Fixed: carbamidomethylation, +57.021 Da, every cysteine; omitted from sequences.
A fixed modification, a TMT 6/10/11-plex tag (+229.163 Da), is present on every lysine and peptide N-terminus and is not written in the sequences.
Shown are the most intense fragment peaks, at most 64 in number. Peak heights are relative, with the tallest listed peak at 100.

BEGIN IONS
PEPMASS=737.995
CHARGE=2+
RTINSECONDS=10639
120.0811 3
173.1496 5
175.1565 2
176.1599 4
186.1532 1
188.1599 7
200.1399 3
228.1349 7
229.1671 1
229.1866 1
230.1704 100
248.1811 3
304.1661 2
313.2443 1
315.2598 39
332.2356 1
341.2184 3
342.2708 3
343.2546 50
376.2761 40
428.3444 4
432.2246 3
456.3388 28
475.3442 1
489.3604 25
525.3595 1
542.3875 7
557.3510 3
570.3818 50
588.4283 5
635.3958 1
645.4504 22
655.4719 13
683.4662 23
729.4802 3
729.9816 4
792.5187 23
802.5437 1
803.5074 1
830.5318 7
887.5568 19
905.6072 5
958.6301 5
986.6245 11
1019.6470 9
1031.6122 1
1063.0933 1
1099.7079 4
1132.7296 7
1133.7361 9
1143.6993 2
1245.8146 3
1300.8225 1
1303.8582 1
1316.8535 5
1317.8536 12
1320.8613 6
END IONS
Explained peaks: 376.2761 = y1 +K, 489.3604 = y2 +I, 588.4283 = y3 +V, 645.4504 = y4 +G, 792.5187 = y5 +F, 905.6072 = y6 +I, 1019.6470 = y7 +N, 1132.7296 = y8 +L, 343.2546 = b1 +I, 456.3388 = b2 +L, 570.3818 = b3 +N, 683.4662 = b4 +I, 830.5318 = b5 +F, 887.5568 = b6 +G, 986.6245 = b7 +V, 1099.7079 = b8 +I, 315.2598 = a1, 428.3444 = a2, 542.3875 = a3, 655.4719 = a4, 802.5437 = a5, 958.6301 = a7, 729.4802 = p-NH3++, 200.1399 = internal LN-CO, 228.1349 = internal LN, 304.1661 = internal FGV, 341.2184 = internal LNI, 432.2246 = internal NIFG, 120.0811 = F immonium, 230.1704 = cleaved tag, 729.9816 = p-NH3++ M+1, 1133.7361 = y8 M+1
Candidate peptides: {"ILNIFGVIK": "confident"}
Mods: only the fixed ones | Calculated mass: 1473.9689 Da | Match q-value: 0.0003 | Taxon: Homo sapiens | Measured neutral mass: 1473.975 Da | Residues the ladder does not order: none

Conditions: The biological source of the sample is Homo sapiens. Sample details: material: lung tissue; clinical group: never-smoker lung adenocarcinoma without EGFR or ALK alteration; extract: tryptic peptides, high-pH reversed-phase fraction, global proteome; fraction: 19. Digestion: trypsin. Fragmentation: HCD; instrument: Q Exactive.